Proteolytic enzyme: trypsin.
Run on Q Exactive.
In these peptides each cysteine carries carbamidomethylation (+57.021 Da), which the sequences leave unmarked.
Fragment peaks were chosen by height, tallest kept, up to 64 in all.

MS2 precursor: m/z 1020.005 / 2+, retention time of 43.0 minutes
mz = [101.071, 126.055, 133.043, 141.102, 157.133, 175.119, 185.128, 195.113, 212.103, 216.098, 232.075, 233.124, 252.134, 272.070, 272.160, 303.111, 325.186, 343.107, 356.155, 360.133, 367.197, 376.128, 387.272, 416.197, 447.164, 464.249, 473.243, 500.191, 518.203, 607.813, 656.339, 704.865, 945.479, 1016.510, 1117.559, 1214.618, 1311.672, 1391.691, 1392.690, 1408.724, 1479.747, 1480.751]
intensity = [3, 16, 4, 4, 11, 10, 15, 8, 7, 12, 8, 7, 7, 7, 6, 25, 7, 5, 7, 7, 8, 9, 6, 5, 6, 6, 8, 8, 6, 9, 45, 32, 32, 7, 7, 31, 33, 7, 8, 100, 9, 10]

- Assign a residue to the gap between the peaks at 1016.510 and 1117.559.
  Spacing 101.049 -> threonine (T), residue mass 101.048.

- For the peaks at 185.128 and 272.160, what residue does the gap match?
  A residue mass of 87.032, that of serine (S), matches the observed gap of 87.032.

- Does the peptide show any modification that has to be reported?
  The answer is no.

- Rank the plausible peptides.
  ALSQCAPPPTAPACTELVR
P(correct): 0.99

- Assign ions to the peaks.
  101.071: Imm-Q | 133.043: Imm-C(cam) | 157.133: a2 | 175.119: y1 | 185.128: b2 | 195.113: internal PP | 216.098: internal SQ | 232.075: internal CA | 272.160: b3 | 360.133: internal QCA | 367.197: internal PPTA | 376.128: internal SQC | 387.272: y3 | 447.164: internal SQCA | 464.249: internal PPPTA | 607.813: y11++ | 656.339: y12++ | 704.865: y13++ | 945.479: y8 | 1016.510: y9 | 1117.559: y10 | 1214.618: y11 | 1311.672: y12 | 1391.691: y13-NH3 | 1392.690: y13-NH3 iso1 | 1408.724: y13 | 1479.747: y14 | 1480.751: y14 iso1